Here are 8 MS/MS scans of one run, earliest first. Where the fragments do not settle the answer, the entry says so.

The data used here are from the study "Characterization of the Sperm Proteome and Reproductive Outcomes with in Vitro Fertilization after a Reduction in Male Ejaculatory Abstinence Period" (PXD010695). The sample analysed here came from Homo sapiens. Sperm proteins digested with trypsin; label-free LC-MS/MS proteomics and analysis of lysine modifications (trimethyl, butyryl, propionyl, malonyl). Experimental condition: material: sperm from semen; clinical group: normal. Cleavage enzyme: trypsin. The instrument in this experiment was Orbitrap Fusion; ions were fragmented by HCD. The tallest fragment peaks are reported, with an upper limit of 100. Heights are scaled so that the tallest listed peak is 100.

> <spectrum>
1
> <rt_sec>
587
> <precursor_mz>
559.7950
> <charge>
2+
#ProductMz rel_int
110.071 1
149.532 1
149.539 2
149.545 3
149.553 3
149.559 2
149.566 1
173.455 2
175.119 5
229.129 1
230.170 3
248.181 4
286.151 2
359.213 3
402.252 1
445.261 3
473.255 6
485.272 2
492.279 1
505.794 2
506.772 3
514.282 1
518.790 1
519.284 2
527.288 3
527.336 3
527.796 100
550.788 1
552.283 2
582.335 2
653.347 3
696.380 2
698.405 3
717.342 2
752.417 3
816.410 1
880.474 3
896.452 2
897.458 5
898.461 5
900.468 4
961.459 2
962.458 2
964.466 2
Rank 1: (tmt)-ENPM(ox)VQR, high
PTMs: a TMT 6/10/11-plex tag on the N-terminus and oxidation on M4
Precursor mass error: +0.1 ppm
Explained intensity: 68%
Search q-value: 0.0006
Protein's organism: Homo sapiens
Neutral mass: 1117.575 Da
Peak annotations: 527.796 (parent-CH4SO²⁺), 473.255 (b_2), 175.119 (y_1), 230.170 (whole tag), 445.261 (a_2), 359.213 (b_1), 752.417 (b_5-CH4SO), 880.474 (b_6-CH4SO), 653.347 (b_4-CH4SO), 717.342 (b_4), 582.335 (y_5-CH4SO), 696.380 (y_6-CH4SO), 286.151 (y_2-NH3), 550.788 (parent-H2O²⁺), 816.410 (b_5)

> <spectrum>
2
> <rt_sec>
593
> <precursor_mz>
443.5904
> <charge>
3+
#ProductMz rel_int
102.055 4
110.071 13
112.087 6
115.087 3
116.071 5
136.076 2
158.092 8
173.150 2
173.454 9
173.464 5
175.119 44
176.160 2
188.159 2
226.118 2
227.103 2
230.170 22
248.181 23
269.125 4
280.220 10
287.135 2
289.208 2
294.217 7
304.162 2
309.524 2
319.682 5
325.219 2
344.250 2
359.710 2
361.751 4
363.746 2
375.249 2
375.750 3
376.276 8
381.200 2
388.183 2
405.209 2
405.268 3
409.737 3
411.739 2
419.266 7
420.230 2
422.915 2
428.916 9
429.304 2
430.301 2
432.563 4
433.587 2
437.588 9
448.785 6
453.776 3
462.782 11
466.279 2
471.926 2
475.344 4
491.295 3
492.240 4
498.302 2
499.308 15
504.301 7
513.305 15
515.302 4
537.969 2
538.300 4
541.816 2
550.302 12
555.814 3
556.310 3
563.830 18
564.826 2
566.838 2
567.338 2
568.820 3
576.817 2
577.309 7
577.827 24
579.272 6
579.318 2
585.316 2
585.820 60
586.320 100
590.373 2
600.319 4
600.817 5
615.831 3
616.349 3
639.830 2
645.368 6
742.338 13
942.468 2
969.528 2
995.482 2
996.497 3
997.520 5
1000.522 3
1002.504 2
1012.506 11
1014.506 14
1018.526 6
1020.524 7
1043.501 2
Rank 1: (tmt)-K(tmt)YSSTER, very high
PTMs: a TMT 6/10/11-plex tag on the N-terminus and a TMT 6/10/11-plex tag on K1
Precursor mass error: -0.6 ppm
Explained intensity: 30%
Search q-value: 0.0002
Protein's organism: Homo sapiens
Neutral mass: 1327.749 Da
Peak annotations: 175.119 (y_1), 577.827 (b_6²⁺), 230.170 (whole tag), 513.305 (b_5²⁺), 742.338 (y_6), 462.782 (b_4²⁺), 437.588 (parent-H2O³⁺), 158.092 (y_1-NH3), 294.217 (b_1²⁺), 504.301 (b_5-H2O²⁺), 419.266 (b_3²⁺), 579.272 (y_5), 112.087 (immonium R-NH3), 102.055 (immonium E), 492.240 (y_4), 453.776 (b_4-H2O²⁺), 375.750 (b_2²⁺), 568.820 (b_6-H2O²⁺), 287.135 (y_2-NH3), 136.076 (immonium Y), 405.209 (y_3), 304.162 (y_2), 388.183 (y_3-NH3)

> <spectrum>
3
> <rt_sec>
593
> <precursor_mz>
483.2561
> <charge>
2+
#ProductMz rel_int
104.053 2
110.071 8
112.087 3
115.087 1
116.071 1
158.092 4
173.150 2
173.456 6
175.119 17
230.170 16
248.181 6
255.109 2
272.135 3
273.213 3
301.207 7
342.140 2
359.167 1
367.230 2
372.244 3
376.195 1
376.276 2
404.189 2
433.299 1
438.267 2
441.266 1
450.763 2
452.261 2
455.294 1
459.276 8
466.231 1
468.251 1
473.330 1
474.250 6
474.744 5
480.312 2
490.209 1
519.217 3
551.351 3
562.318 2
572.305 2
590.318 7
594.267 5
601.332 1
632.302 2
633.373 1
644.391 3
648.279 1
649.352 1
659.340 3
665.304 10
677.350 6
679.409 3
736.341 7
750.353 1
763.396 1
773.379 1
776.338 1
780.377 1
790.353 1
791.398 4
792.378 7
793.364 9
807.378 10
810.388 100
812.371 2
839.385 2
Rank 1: (tmt)-AASMSNR, very high
PTMs: a TMT 6/10/11-plex tag on the N-terminus
Precursor mass error: +1.4 ppm
Explained intensity: 37%
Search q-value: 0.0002
Protein's organism: Homo sapiens
Neutral mass: 964.498 Da
Peak annotations: 175.119 (y_1), 230.170 (whole tag), 665.304 (y_6), 459.276 (b_3), 590.318 (b_4), 301.207 (b_1), 677.350 (b_5), 474.250 (parent-H2O²⁺), 474.744 (parent-NH3²⁺), 594.267 (y_5), 791.398 (b_6), 158.092 (y_1-NH3), 273.213 (a_1), 372.244 (b_2), 272.135 (y_2-NH3), 659.340 (b_5-H2O), 112.087 (immonium R-NH3), 572.305 (b_4-H2O), 104.053 (immonium M), 359.167 (y_3-NH3), 376.195 (y_3), 773.379 (b_6-H2O), 441.266 (b_3-H2O), 649.352 (a_5), 648.279 (y_6-NH3), 490.209 (y_4-NH3), 763.396 (a_6)

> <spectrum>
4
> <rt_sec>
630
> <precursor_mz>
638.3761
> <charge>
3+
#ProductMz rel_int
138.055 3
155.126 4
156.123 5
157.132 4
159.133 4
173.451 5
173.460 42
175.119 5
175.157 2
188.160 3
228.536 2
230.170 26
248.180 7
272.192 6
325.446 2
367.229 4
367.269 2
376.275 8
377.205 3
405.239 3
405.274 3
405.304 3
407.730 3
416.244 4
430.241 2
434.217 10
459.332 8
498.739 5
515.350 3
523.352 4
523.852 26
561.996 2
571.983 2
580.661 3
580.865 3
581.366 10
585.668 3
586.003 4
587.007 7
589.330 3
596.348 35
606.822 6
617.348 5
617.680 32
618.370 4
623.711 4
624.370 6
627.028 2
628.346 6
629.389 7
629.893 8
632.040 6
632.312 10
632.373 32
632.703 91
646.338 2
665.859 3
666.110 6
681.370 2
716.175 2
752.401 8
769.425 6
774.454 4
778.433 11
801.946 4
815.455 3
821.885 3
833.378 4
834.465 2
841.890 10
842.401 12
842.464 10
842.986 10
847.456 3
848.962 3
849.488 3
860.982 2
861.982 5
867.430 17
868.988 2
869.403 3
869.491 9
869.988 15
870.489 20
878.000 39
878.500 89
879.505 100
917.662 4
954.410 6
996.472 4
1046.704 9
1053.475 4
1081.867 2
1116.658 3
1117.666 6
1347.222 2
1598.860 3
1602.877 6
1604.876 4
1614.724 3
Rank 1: (tmt)-HNRDDEAIK(tmt)K(tmt), very high
PTMs: a TMT 6/10/11-plex tag on the N-terminus, a TMT 6/10/11-plex tag on K9 and a TMT 6/10/11-plex tag on K10
Precursor mass error: -1.8 ppm
Explained intensity: 28%
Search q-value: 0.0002
Neutral mass: 1912.106 Da
Peak annotations: 632.703 (parent-NH3³⁺), 632.373 (parent-H2O³⁺), 523.852 (y_5²⁺), 230.170 (whole tag), 867.430 (b_5), 434.217 (b_5²⁺), 581.366 (y_6²⁺), 1046.704 (y_5), 459.332 (y_4²⁺), 752.401 (b_4), 376.275 (y_1), 769.425 (b_9²⁺), 498.739 (b_6²⁺), 996.472 (b_6), 367.229 (b_1), 917.662 (y_4), 367.269 (y_2²⁺)

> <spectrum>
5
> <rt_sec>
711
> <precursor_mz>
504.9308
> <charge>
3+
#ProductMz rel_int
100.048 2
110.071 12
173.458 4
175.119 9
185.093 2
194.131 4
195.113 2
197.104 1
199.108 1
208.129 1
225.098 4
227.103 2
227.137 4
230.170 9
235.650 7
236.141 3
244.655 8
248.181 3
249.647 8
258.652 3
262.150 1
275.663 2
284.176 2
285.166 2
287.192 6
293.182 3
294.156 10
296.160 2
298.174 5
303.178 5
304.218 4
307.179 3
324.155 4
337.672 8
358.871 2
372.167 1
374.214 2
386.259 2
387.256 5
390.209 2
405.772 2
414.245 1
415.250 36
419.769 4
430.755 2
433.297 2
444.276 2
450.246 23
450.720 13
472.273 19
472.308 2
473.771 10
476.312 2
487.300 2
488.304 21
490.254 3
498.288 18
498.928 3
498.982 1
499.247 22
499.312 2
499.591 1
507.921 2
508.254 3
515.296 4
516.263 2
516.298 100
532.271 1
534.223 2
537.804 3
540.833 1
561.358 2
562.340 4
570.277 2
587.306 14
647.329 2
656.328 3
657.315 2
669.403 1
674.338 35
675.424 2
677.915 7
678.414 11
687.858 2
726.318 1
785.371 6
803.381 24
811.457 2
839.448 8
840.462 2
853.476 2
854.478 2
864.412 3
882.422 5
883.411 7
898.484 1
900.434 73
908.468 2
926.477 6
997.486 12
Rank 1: (tmt)-GQTPPESHFQR, very high
PTMs: a TMT 6/10/11-plex tag on the N-terminus
Precursor mass error: +1.4 ppm
Explained intensity: 74%
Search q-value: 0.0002
Protein's organism: Homo sapiens
Neutral mass: 1511.771 Da
Peak annotations: 516.298 (b_3), 900.434 (y_7), 415.250 (b_2), 674.338 (y_5), 803.381 (y_6), 450.246 (y_3), 499.247 (y_8²⁺), 488.304 (a_3), 498.288 (b_3-H2O), 587.306 (y_4), 450.720 (y_7²⁺), 110.071 (immonium H), 997.486 (y_8), 294.156 (y_4²⁺), 230.170 (whole tag), 175.119 (y_1), 839.448 (b_6), 337.672 (y_5²⁺), 883.411 (y_7-NH3), 785.371 (y_6-H2O), 926.477 (b_7), 287.192 (b_1), 882.422 (y_7-H2O), 303.178 (y_2), 387.256 (a_2), 225.098 (SH internal), 324.155 (PPE internal), 656.328 (y_5-H2O), 498.928 (parent-H2O³⁺), 195.113 (PP internal), 908.468 (b_7-H2O), 227.103 (PE internal), 811.457 (a_6), 570.277 (y_4-NH3), 657.315 (y_5-NH3), 285.166 (y_2-H2O), 296.160 (TPP internal), 197.104 (SH-CO internal), 532.271 (b_8²⁺), 898.484 (a_7), 726.318 (PESHFQ internal), 372.167 (SHF internal), 199.108 (TP internal)

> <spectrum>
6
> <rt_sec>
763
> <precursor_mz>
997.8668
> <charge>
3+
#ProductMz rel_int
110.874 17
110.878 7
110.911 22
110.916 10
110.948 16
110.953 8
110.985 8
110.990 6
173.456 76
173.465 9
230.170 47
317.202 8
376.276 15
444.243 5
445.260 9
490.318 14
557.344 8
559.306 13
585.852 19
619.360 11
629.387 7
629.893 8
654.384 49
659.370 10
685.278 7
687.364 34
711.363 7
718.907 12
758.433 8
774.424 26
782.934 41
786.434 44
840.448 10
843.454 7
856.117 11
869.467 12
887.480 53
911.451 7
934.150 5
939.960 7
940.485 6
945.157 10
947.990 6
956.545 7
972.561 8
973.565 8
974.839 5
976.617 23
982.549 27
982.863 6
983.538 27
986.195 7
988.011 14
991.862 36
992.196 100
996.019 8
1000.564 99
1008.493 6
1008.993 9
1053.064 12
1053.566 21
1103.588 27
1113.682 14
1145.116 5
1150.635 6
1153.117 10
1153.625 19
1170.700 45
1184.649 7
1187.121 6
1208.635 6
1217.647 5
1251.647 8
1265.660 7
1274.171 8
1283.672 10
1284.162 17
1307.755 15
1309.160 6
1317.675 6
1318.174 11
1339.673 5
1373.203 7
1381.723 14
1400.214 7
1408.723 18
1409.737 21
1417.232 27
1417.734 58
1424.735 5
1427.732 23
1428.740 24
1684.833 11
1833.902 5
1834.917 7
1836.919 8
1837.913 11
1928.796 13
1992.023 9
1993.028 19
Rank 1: (tmt)-SQNQVTIPSQDQEHGHK(tmt)ENK(tmt), very high
PTMs: a TMT 6/10/11-plex tag on the N-terminus, a TMT 6/10/11-plex tag on K17 and a TMT 6/10/11-plex tag on K20
Precursor mass error: +0.2 ppm
Explained intensity: 67%
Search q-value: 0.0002
Protein's organism: Homo sapiens
Neutral mass: 2990.579 Da
Peak annotations: 992.196 (parent-NH3³⁺), 1000.564 (b_7), 887.480 (b_6), 654.384 (y_7²⁺), 230.170 (whole tag), 1170.700 (y_6), 786.434 (b_5), 782.934 (y_9²⁺), 991.862 (parent-H2O³⁺), 687.364 (b_4), 982.549 (b_7-H2O), 983.538 (b_7-NH3), 1103.588 (y_15²⁺), 774.424 (y_9-NH3²⁺), 1428.740 (b_11 isotope), 976.617 (y_4), 1427.732 (b_11), 1409.737 (b_11-H2O), 1053.566 (y_14²⁺ isotope), 585.852 (y_6²⁺), 1153.625 (y_16²⁺ isotope), 1993.028 (y_13 isotope), 376.276 (y_1), 1307.755 (y_7), 988.011 (y_13-NH3²⁺), 1113.682 (y_5), 490.318 (y_2), 559.306 (b_3), 1053.064 (y_14²⁺), 869.467 (b_6-H2O), 718.907 (y_8²⁺), 1684.833 (b_13), 619.360 (y_3), 1153.117 (y_16²⁺), 659.370 (a_4), 840.448 (y_10²⁺), 1992.023 (y_13), 1008.993 (b_16²⁺ isotope), 445.260 (b_2), 1274.171 (y_18²⁺), 557.344 (y_5²⁺), 317.202 (b_1), 758.433 (a_5), 1251.647 (b_18²⁺), 939.960 (b_15²⁺), 1184.649 (b_9), 685.278 (PSQDQE internal), 1265.660 (y_18-NH3²⁺), 911.451 (b_14²⁺), 1187.121 (b_17²⁺), 1008.493 (b_16²⁺), 1208.635 (y_17-NH3²⁺), 947.990 (y_12²⁺)

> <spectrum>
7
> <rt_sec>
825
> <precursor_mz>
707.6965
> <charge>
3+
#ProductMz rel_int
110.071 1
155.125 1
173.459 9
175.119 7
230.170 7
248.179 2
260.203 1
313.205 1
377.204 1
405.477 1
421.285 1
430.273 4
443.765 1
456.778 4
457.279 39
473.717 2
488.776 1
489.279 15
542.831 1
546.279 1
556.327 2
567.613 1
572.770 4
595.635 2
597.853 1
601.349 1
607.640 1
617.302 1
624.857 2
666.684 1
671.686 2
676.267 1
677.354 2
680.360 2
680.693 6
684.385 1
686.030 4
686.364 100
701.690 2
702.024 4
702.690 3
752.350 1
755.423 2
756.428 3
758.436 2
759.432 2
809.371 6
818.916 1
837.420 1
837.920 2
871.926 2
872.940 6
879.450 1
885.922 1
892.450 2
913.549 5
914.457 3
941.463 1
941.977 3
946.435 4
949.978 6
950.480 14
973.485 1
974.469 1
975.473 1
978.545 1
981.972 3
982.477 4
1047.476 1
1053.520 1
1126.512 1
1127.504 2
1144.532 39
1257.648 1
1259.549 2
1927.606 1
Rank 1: (tmt)-M(ox)AGK(tmt)DPTHGC(cam)GNFVR, very high
PTMs: a TMT 6/10/11-plex tag on the N-terminus, oxidation on M1, a TMT 6/10/11-plex tag on K4 and carbamidomethylation on C10
Precursor mass error: +0.7 ppm
Explained intensity: 58%
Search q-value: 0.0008
Protein's organism: Homo sapiens
Neutral mass: 2120.068 Da
Peak annotations: 686.364 (parent-CH4SO³⁺), 1144.532 (y_10), 489.279 (b_5²⁺), 230.170 (whole tag), 175.119 (y_1), 809.371 (y_7), 872.940 (y_14²⁺), 913.549 (b_5-CH4SO), 572.770 (y_10²⁺), 946.435 (y_8), 702.024 (parent-NH3³⁺), 473.717 (y_8²⁺), 1127.504 (y_10-NH3), 837.920 (y_13²⁺ isotope), 701.690 (parent-H2O³⁺), 1259.549 (y_11), 1047.476 (y_9), 601.349 (AGK(tmt)D internal), 110.071 (immonium H), 752.350 (y_6), 377.204 (b_1), 837.420 (y_13²⁺), 1126.512 (y_10-H2O)

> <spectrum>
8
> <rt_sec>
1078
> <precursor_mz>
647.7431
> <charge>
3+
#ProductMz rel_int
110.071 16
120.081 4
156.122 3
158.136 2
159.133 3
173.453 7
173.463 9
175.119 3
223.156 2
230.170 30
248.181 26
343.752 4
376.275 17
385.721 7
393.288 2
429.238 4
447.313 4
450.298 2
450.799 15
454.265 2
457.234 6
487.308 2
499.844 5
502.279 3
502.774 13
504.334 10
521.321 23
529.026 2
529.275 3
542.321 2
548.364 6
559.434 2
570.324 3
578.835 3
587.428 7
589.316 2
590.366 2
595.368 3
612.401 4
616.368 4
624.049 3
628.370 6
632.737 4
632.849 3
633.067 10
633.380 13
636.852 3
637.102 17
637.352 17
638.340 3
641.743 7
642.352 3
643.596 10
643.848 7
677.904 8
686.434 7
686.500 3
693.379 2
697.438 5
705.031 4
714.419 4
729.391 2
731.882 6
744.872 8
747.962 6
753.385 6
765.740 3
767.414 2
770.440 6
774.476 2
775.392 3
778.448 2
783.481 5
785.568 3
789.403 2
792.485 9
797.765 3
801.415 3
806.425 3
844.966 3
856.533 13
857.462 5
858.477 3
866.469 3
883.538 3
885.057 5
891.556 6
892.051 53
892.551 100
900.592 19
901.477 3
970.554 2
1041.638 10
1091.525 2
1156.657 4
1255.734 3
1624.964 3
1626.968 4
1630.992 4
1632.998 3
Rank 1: (tmt)-K(tmt)VVYAVVYGAGK(tmt), moderate / (tmt)-K(tmt)VVYAVVYGGAK(tmt), very low
Two adjacent residues could be the other way round.
Neutral mass: 1940.207 Da
Peak annotations, assuming the first: 230.170 (whole tag), 376.275 (y_1), 504.334 (y_3), 677.904 (y_11²⁺), 587.428 (b_1), 641.743 (parent-H2O³⁺), 628.370 (y_10²⁺), 783.481 (b_11²⁺), 1156.657 (y_9), 343.752 (b_2²⁺), 1255.734 (y_10), 785.568 (b_3), 570.324 (y_9-NH3²⁺), 578.835 (y_9²⁺), 686.500 (b_2), 559.434 (a_1), 393.288 (b_3²⁺), 774.476 (b_11-H2O²⁺), 487.308 (y_3-NH3)